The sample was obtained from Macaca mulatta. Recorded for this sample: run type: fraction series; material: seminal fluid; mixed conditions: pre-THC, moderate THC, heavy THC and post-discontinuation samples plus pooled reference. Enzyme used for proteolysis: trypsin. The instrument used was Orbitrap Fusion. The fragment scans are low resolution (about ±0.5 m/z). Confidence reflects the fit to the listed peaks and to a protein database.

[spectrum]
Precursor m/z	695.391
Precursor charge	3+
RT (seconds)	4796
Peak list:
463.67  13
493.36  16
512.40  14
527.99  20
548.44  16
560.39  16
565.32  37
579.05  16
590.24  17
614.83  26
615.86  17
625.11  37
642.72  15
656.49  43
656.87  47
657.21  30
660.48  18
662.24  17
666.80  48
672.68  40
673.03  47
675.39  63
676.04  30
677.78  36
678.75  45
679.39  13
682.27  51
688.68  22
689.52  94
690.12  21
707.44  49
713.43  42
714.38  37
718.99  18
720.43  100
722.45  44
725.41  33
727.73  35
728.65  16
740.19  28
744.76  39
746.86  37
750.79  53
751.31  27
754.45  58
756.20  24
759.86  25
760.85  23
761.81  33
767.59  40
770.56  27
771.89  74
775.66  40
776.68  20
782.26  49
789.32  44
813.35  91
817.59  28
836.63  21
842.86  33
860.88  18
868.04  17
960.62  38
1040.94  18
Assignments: 565.32 [y2 +NK[TMTpro]]; 560.39 [b3 +[TMTpro]-AAL]; 493.36 [b7++]; 817.59 [b12++]; 614.83 [y7++ or b9++]; 678.75 [y8++ or b10++]; 689.52 [parent-H2O+++]
Sequence: [TMTpro]-AALPAQELEEYNK[TMTpro], very likely
Molecular formula: C81[13C]14H152N18[15N]4O29 | Monoisotopic mass: 2083.1447 Da | Intensity explained: 12% | Bond coverage: 4 of 12